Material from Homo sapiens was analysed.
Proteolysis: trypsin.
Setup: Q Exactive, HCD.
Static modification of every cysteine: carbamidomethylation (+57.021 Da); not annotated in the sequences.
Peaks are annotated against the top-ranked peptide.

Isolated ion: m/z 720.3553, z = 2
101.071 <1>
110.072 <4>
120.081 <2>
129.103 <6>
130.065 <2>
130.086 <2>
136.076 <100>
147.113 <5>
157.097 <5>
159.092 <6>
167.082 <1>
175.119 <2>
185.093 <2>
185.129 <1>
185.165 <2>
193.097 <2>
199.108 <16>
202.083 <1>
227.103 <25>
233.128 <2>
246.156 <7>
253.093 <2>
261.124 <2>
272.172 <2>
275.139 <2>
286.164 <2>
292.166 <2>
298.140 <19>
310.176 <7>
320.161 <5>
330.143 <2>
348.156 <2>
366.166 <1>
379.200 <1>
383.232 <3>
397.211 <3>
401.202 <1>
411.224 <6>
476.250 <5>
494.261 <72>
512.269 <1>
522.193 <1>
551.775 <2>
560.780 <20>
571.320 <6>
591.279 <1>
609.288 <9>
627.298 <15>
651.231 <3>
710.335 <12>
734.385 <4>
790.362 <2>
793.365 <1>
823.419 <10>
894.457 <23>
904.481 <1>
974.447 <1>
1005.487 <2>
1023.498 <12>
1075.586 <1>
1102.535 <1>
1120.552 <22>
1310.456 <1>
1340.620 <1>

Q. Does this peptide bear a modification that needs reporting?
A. No modification to report.

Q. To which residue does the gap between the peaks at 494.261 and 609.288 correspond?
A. The distance between the peaks is 115.027, which fits the residue mass of aspartate (D), 115.027.

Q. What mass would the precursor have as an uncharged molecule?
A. Subtract 1.00728 from the m/z and multiply the result by 2: 1438.696 Da.

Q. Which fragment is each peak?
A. 129.103 a2, 130.086 y1-NH3, 136.076 imm(Y), 147.113 y1, 157.097 b2, 167.082 internal-PS-H2O, 185.093 internal-PS, 185.129 internal-AL, 199.108 internal-PE-CO, 227.103 internal-PE, 233.128 internal-YP-CO, 261.124 internal-YP, 292.166 a3, 298.140 internal-PEA, 310.176 y2, 320.161 b3, 330.143 internal-PSY-H2O, 348.156 internal-PSY, 379.200 y3-H2O, 397.211 y3, 401.202 internal-ALTD, 411.224 internal-PEAL, 476.250 y4-H2O, 494.261 y4, 512.269 internal-PEALT, 551.775 y10-H2O++, 560.780 y10++, 591.279 y5-H2O, 609.288 y5, 627.298 internal-PEALTD, 710.335 y6, 823.419 y7, 894.457 y8, 1005.487 y9-H2O, 1023.498 y9, 1102.535 y10-H2O, 1120.552 y10

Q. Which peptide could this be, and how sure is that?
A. VGYPEALTDPSYK - high, 99%

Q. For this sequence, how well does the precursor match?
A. Calculated m/z 720.3563 implies an error of -1.4 ppm.

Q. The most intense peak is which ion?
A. The peak at m/z 136.076 belongs to imm(Y), i.e. the immonium ion of tyrosine.